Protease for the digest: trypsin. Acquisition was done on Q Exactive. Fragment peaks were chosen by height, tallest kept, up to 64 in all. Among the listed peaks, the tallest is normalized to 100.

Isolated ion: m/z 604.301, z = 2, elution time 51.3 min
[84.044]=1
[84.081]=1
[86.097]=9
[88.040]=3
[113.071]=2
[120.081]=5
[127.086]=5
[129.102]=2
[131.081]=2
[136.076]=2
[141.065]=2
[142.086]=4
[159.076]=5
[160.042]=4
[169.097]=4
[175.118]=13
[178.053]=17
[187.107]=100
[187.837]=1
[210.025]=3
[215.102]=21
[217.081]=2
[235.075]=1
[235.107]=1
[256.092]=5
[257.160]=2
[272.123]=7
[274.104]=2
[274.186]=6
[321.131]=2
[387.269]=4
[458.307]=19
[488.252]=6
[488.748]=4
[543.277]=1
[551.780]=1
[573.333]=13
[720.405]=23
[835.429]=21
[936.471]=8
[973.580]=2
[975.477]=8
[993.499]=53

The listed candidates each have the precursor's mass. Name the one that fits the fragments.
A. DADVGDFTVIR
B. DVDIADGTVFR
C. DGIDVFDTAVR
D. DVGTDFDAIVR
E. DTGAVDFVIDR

Option D.

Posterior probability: 0.99
Fragment annotation:
| m/z | ion |
|---|---|
| 187.107 | a2 |
| 993.499 | y9 |
| 720.405 | y6 |
| 215.102 | b2 |
| 835.429 | y7 |
| 458.307 | y4 |
| 573.333 | y5 |
| 175.118 | y1 |
| 86.097 | imm. L/I |
| 936.471 | y8 |
| 272.123 | b3 |
| 274.186 | y2 |
| 120.081 | imm. F |
| 256.092 | int. GTD-H2O |
| 159.076 | int. GT |
| 387.269 | y3 |
| 88.040 | a1 |
| 131.081 | int. GT-CO |
| 274.104 | int. GTD |
| 257.160 | y2-NH3 |
| 141.065 | int. GT-H2O |
| 217.081 | int. TD |